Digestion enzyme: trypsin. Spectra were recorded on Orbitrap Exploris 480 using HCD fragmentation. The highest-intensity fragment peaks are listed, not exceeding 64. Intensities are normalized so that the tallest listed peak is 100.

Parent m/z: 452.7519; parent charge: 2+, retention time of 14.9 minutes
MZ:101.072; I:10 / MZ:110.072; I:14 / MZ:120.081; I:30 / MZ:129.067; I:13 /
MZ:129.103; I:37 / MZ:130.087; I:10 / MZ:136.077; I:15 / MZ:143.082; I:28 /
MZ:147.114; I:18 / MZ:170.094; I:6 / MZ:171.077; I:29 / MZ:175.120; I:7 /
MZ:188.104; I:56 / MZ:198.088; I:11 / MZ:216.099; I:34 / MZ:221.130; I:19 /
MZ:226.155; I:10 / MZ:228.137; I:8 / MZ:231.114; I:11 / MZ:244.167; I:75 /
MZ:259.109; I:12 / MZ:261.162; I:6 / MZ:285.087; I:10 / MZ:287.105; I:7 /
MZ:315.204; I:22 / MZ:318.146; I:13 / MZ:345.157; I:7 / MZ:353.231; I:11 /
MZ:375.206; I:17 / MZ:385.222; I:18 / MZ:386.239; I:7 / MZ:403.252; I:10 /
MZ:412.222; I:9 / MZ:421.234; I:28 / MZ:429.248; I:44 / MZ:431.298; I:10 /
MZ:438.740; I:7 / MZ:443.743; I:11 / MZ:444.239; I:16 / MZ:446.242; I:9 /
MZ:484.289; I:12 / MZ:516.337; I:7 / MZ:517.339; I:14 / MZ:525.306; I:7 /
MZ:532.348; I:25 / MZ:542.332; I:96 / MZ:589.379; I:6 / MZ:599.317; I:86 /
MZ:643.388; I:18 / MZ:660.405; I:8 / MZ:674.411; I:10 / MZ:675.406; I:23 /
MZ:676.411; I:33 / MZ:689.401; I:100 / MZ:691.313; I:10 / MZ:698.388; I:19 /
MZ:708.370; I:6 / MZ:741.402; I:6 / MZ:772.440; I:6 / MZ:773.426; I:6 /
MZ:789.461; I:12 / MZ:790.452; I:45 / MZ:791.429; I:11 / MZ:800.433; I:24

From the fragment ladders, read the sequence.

The 2+ precursor at m/z 452.7519 corresponds to a neutral mass of 903.489 Da.

y ions: C-terminus first, starting mass water plus a proton (19.018):
y1 147.114: +128.096 = K
y2 244.167: +97.053 = P
y3 315.204: +71.037 = A
y4 429.248: +114.044 = N
y5 542.332: +113.084 = L/I
y6 689.401: +147.069 = F
y7 790.452: +101.051 = T
Step from the last y ion to MH+: 114.04 = N

Calculated mass 903.481 Da; matched peptide NTFLNAPK. The masses do not tell L from I, so that choice is not read from the ladders.

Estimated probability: 99%
Explained peaks:
147.11 y1 +K
244.17 y2 +P
315.20 y3 +A
429.25 y4 +N
542.33 y5 +L
689.40 y6 +F
790.45 y7 +T
216.10 b2 +NT
129.10 y1-H2O
130.09 y1-NH3
226.16 y2-H2O
412.22 y4-NH3
525.31 y5-NH3
772.44 y7-H2O
773.43 y7-NH3
198.09 b2-H2O
345.16 b3-H2O
188.10 a2
443.74 precursor-H2O++
444.24 precursor-NH3++
228.14 int LN
261.16 int FL
375.21 int FLN
446.24 int FLNA
120.08 imm. F
Probable second peptide in the scan: RIDVDVQTGKVK [z=3] - b3 385.22, y4 431.30, b4 484.29, y5 532.35, b5 599.32, y6 660.41, b6 698.39